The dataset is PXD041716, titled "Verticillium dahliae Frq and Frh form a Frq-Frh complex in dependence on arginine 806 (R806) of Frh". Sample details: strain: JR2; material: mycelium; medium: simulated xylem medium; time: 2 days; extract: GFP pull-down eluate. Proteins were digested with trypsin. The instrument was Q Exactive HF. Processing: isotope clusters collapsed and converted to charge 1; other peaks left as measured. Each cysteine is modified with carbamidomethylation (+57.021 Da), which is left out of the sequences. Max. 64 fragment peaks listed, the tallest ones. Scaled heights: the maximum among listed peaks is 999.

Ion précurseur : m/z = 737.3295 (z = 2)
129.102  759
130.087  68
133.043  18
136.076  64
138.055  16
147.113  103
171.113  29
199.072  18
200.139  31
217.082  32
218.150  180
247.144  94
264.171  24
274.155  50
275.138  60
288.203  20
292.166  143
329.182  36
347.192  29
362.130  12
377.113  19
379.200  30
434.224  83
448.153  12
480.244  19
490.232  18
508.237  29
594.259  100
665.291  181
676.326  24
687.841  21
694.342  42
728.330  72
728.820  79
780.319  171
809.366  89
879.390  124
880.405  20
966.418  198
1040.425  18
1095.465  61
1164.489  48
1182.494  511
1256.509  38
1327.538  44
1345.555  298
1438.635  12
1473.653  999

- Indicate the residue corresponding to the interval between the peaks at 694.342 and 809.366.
  The two peaks differ by 115.024; this matches aspartate (D), residue mass 115.027.

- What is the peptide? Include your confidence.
  KYSESVDACSEAK
Confidence in the match: firm
Could also be: none

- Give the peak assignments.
  1473.65 precursor
129.10 y1-H2O
1182.49 y11
1345.56 y12
966.42 y9
665.29 y6
218.15 y2
780.32 y7
292.17 b2
879.39 y8
147.11 y1
594.26 y5
809.37 b7
434.22 y4
728.82 precursor-NH3^2
728.33 precursor-H2O^2
130.09 y1-NH3
136.08 imm. Y
1095.47 y10
275.14 b2-NH3
274.16 b2-H2O
1164.49 y11-H2O
1327.54 b12
694.34 b6
1256.51 b11
329.18 y3-H2O
217.08 SE internal
200.14 y2-H2O
379.20 b3
508.24 b4
347.19 y3
676.33 b6-H2O
264.17 a2
880.41 b8
480.24 a4
377.11 CSE internal
490.23 b4-H2O
1040.43 b9
199.07 SE-H2O internal
133.04 imm. C(cam)
448.15 ACSE internal

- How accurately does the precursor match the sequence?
  The deviation from the calculated m/z of 737.3299 is -0.6 ppm.